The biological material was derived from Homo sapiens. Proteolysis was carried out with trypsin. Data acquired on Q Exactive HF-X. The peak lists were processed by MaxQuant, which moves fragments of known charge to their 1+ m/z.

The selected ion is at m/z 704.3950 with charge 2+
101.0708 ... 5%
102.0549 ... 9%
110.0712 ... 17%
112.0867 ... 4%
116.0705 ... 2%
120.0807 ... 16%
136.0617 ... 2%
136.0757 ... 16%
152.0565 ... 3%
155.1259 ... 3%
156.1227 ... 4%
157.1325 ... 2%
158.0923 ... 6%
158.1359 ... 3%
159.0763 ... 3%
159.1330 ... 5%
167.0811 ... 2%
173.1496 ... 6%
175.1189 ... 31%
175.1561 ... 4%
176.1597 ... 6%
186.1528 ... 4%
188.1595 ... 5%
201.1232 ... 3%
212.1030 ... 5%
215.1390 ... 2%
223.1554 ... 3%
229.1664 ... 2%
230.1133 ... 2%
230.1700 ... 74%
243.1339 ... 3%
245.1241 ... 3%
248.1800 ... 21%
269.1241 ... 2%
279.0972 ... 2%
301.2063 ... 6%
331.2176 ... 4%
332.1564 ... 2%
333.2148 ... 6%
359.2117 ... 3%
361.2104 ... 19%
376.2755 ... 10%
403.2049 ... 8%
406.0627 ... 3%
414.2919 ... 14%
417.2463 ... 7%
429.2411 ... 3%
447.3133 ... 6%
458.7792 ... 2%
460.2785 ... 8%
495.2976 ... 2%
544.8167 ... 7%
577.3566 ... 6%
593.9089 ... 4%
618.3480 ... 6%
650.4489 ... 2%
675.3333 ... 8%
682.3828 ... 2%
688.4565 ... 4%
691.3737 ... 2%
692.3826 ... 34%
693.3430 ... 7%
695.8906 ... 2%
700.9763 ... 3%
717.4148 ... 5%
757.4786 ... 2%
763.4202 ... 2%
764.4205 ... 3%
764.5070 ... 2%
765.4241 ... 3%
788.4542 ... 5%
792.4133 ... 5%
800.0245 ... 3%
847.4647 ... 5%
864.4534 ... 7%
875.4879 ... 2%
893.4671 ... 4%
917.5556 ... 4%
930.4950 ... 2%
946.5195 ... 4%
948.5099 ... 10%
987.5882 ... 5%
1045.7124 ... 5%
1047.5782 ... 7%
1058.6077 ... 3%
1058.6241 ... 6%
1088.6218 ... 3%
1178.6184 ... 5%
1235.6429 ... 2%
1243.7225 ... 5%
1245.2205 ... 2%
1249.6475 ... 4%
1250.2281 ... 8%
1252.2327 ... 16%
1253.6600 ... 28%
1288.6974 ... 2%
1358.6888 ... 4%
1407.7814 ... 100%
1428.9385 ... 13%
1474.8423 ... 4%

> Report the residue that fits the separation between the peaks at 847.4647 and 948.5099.
A difference of 101.0452 is observed; it matches threonine (T), residue mass 101.0477.

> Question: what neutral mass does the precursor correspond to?
The neutral mass is 1406.775 Da, from (m/z − 1.00728) × 2.

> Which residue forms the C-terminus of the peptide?
Arginine [R].

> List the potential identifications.
* (tmt)-MVTGVASALSSR (prob. 99%)

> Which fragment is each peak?
112.0867 is Imm-R-NH3; 158.0923 is y1-NH3; 175.1189 is y1; 230.1700 is intact tag; 245.1241 is y2-NH3; 332.1564 is y3-NH3; 333.2148 is a1; 361.2104 is b1; 460.2785 is b2; 618.3480 is b4; 691.3737 is y7; 717.4148 is b5; 788.4542 is b6; 847.4647 is y9; 875.4879 is b7; 930.4950 is y10-H2O; 946.5195 is b8; 948.5099 is y10; 1047.5782 is y11; 1407.7814 is precursor